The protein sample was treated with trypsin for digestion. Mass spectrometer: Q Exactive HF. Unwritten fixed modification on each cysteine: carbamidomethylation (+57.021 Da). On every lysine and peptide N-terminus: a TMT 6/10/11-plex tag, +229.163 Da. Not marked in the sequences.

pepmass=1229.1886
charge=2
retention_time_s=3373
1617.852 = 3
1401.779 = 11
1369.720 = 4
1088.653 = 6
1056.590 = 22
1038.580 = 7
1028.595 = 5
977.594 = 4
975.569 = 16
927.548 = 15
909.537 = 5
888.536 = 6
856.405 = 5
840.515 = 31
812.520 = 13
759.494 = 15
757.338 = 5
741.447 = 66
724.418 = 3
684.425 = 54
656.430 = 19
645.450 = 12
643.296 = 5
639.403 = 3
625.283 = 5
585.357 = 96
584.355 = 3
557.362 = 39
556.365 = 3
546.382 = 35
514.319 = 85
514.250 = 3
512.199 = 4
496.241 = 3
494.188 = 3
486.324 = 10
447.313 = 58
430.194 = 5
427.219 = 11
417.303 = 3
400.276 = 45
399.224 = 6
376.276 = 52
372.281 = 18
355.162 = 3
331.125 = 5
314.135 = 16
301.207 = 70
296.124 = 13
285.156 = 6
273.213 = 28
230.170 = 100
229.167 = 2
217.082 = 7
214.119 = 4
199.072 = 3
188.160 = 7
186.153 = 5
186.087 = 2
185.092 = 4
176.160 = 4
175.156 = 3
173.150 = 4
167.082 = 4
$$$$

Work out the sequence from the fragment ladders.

Precursor m/z 1229.1886, charge 2+, neutral mass 2456.363 Da.

The y series goes from the C-terminus, and its starting value is water plus a proton (19.018):
y1 376.276: +357.258 = K(+229.16)
y2 447.313: +71.037 = A
y3 546.382: +99.069 = V
y4 645.450: +99.068 = V
y5 759.494: +114.044 = N
y6 888.536: +129.042 = E
y7 975.569: +87.033 = S
y8 1088.653: +113.084 = L/I
y(n) 1401.779: +313.126 = a gap, left open
y(n) 1617.852: +216.073 = a gap that could be D + T, or E + S
Spacing between the final y ion and MH+: 839.52 = a gap, left open

b series, N-terminal end first, starting from the mass of a proton (1.007):
b1 301.207: +300.200 = A with the terminal +229.16
b2 400.276: +99.069 = V
b3 514.319: +114.043 = N
b4 585.357: +71.038 = A
b5 684.425: +99.068 = V
b6 741.447: +57.022 = G
b7 840.515: +99.068 = V
b8 927.548: +87.033 = S
b9 1056.590: +129.042 = E
b(n) 1369.720: +313.130 = a gap, left open

These steps get as far as AVNAVGVSE<gap 313.130>LSENVVAK, leaving the gaps open. L stands for leucine or isoleucine, which have the same mass.

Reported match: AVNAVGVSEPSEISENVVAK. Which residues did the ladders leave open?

The gap of 313.130 is PSE, calculated 313.127.
The whole peptide comes to 2456.353 Da, against 2456.363 measured.

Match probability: 99%
Fragment matches: internal PS-H2O at 167.082 | internal PS at 185.092 | internal NA at 186.087 | internal SE-H2O at 199.072 | internal VN at 214.119 | internal SE at 217.082 | cleaved tag at 230.170 | a1+ at 273.213 | internal VNA at 285.156 | internal SEP-H2O at 296.124 | b1+ at 301.207 | internal SEP at 314.135 | internal SEN at 331.125 | a2+ at 372.281 | y1+ at 376.276 | b2+ at 400.276 | internal PSEI at 427.219 | internal SENV at 430.194 | y2+ at 447.313 | a3+ at 486.324 | internal PSEIS at 514.250 | b3+ at 514.319 | y3+ at 546.382 | a4+ at 557.362 | b4+ at 585.357 | internal PSEISE at 643.296 | y4+ at 645.450 | a5+ at 656.430 | b5+ at 684.425 | b6-NH3+ at 724.418 | b6+ at 741.447 | y5+ at 759.494 | a7+ at 812.520 | b7+ at 840.515 | y6+ at 888.536 | b8-H2O+ at 909.537 | b8+ at 927.548 | y7+ at 975.569 | a9+ at 1028.595 | b9-H2O+ at 1038.580 | b9+ at 1056.590 | y8+ at 1088.653 | b12+ at 1369.720 | y11+ at 1401.779 | y13+ at 1617.852